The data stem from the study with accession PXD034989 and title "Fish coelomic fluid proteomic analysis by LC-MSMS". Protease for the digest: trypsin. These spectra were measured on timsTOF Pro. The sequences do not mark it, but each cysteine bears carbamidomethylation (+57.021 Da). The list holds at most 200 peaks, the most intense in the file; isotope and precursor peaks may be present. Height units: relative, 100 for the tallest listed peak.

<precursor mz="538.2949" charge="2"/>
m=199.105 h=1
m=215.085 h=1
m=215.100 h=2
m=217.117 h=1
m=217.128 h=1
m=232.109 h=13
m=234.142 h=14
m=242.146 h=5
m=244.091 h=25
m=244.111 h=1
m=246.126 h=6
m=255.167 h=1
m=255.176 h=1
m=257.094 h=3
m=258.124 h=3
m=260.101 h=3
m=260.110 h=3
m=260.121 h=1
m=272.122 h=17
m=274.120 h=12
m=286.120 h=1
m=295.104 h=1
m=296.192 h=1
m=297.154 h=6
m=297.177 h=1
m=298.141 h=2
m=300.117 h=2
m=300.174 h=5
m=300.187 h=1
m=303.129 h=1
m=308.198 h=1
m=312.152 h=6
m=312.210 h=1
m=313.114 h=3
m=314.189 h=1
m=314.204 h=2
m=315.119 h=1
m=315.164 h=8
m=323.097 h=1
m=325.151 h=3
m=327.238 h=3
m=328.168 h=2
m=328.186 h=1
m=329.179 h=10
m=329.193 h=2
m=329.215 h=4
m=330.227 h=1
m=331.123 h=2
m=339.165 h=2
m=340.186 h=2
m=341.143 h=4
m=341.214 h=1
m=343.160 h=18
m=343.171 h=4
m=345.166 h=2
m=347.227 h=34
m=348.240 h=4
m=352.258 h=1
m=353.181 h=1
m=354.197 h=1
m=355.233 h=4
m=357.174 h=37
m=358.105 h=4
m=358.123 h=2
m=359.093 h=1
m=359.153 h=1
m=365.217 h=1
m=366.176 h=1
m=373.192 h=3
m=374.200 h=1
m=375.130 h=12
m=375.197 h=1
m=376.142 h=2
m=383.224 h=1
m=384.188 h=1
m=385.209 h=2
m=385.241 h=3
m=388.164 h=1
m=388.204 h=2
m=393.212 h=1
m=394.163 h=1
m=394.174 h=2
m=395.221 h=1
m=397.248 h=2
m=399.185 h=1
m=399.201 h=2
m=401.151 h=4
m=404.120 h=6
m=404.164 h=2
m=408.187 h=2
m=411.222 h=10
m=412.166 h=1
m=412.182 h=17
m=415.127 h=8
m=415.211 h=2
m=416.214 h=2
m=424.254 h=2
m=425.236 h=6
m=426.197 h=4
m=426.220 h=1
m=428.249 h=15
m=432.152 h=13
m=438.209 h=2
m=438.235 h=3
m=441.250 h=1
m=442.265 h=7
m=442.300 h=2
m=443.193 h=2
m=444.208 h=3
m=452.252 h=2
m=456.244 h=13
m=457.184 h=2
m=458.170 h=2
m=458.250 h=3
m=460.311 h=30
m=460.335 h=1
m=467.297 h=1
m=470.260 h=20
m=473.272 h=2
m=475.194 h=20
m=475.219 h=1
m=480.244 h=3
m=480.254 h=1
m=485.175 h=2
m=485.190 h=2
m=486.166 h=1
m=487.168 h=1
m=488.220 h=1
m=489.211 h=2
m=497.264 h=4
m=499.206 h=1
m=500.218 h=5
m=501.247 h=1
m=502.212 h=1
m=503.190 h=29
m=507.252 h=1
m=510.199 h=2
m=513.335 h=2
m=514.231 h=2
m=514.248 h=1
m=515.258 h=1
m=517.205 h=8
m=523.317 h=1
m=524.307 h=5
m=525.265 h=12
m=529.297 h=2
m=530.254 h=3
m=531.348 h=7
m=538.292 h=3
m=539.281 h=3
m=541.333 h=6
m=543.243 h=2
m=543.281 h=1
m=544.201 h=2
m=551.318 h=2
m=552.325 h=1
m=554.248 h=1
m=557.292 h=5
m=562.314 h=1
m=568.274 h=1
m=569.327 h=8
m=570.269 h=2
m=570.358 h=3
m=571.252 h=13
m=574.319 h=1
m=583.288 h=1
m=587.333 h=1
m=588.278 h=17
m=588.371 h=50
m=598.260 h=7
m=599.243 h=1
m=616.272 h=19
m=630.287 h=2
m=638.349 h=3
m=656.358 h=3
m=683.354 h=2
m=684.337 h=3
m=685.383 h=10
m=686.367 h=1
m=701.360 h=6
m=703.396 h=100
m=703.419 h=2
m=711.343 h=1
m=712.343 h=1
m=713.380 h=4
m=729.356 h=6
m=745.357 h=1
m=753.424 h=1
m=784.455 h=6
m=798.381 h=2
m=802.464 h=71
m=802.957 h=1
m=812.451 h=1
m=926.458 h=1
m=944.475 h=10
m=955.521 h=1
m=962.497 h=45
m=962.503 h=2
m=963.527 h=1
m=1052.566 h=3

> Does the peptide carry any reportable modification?
No, nothing to report.

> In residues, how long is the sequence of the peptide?
10 amino acid residues.

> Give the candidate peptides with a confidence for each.
ICVDGALLSK
Est. probability: 99%

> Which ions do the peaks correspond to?
y(7) 703.396; y(8) 802.464; y(6) 588.371; y(9) 962.497; int(DGAL) 357.174; y(3) 347.227; y(4) 460.311; int(DGA) 244.091; b(6) 616.272; int(VDGA) 343.160; int(VDG) 272.122; a(6) 588.278; y(2) 234.142; int(CVDG) 432.152; b(2) 274.120; int(CVD) 375.130; y(9)-H2O 944.475; y(7)-H2O 685.383; y(5) 531.348; b(6)-H2O 598.260; b(7) 729.356; y(8)-H2O 784.455; a(2) 246.126; a(7) 701.360; y(3)-H2O 329.215; int(GALL) 355.233; b(3) 373.192; p++ 538.292; y(6)-H2O 570.358; int(ALLS) 385.241; y(4)-H2O 442.300; y(5)-H2O 513.335; int(VD) 215.100; int(LLS) 314.204; b(4) 488.220; b(7)-H2O 711.343; y(7)-NH3 686.367; b(7)-H2O isotope 712.343; y(2)-NH3 217.117

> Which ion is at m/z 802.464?
That peak, m/z 802.464, is y(8): the last 8 residues (VDGALLSK), charge 1+.

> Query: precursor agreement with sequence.
The calculated m/z equals 538.2944; accordingly, the error equals +0.9 ppm.